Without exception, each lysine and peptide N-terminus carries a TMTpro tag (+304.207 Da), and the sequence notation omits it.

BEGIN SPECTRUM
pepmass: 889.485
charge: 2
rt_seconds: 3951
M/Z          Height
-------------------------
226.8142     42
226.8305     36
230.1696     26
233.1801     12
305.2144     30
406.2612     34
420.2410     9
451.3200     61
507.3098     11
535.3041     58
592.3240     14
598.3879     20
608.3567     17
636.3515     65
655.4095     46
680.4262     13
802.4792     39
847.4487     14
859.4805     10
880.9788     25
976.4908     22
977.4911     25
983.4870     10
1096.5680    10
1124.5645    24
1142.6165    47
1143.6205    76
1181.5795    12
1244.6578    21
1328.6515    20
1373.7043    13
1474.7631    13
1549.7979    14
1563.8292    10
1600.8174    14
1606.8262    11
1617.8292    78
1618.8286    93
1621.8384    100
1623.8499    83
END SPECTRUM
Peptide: TETPNEFGFK 99%
Modified residues: only the fixed ones
Formula: C69[13C]14H126N14[15N]4O24
Calculated monoisotopic mass: 1776.9543 Da
Share of listed intensity explained: 40%
Bonds covered: 8 of 9
Species: Bdellovibrio bacteriovorus
Neutral mass: 1776.955 Da
Annotated peaks:
* 451.3200 = y1
* 598.3879 = y2
* 655.4095 = y3
* 802.4792 = y4
* 1142.6165 = y7
* 406.2612 = b1
* 535.3041 = b2
* 636.3515 = b3
* 847.4487 = b5
* 976.4908 = b6
* 507.3098 = a2
* 608.3567 = a3
* 880.9788 = parent-NH3^2
* 305.2144 = tag ion
* 977.4911 = b6+i

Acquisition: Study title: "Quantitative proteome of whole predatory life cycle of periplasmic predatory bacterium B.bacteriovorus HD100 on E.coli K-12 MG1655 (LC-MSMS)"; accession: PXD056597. Derived from Bdellovibrio bacteriovorus HD100. Conditions of this sample: strain: HD100 and K-12 MG1655; material: cell pellet; genotype: wild type; medium: Ca/HEPES buffer. Proteins were cut into peptides with trypsin. MS used: Orbitrap Fusion Lumos.